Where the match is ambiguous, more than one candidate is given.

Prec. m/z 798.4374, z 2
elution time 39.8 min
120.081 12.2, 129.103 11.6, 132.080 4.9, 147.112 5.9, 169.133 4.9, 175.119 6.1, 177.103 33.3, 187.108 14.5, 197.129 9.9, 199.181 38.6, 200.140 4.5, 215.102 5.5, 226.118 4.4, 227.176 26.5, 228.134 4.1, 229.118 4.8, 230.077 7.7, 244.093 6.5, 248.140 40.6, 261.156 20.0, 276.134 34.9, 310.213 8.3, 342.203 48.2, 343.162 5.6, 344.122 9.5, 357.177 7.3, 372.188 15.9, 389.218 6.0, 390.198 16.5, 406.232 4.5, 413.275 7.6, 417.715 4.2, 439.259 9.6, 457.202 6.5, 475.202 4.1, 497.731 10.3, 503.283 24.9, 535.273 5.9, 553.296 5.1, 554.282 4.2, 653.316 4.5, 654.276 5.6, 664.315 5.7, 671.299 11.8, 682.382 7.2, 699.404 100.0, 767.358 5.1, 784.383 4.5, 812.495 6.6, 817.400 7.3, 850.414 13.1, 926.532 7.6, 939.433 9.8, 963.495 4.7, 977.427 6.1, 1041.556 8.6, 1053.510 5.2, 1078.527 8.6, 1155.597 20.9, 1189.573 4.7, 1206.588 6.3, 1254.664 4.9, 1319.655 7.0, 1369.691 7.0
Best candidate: ILDVNDNIPVIENK
Confidence: 99%
Could also be: none found
Error: +2.3 ppm
Matched intensity: 63%
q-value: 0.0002
Observed mass: 1594.860 Da
Peak identities: 129.103 = y1-H2O, 147.112 = y1, 169.133 = int(PV-CO), 187.108 = int(DV-CO), 197.129 = int(PV), 199.181 = a2, 200.140 = int(NI-CO), 215.102 = int(DV), 227.176 = b2, 228.134 = int(NI), 229.118 = int(LD), 230.077 = int(ND), 244.093 = int(EN), 261.156 = y2, 310.213 = int(IPV), 342.203 = b3, 343.162 = int(DNI), 344.122 = int(NDN), 357.177 = int(IEN), 372.188 = y3-H2O, 390.198 = y3, 457.202 = int(NDNI), 503.283 = y4, 553.296 = int(PVIEN), 653.316 = b6-NH3, 682.382 = y6-NH3, 699.404 = y6, 767.358 = b7-NH3, 784.383 = b7, 812.495 = y7, 926.532 = y8, 1041.556 = y9, 1155.597 = y10, 1254.664 = y11, 1369.691 = y12

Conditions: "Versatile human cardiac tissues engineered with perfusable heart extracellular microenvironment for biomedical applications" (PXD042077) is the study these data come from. Organism of origin: Sus scrofa domesticus. Experimental condition: material: decellularized heart extracellular matrix hydrogel. Peptides were generated by digestion with trypsin. Precursors were fragmented using HCD; instrument: Q Exactive HF.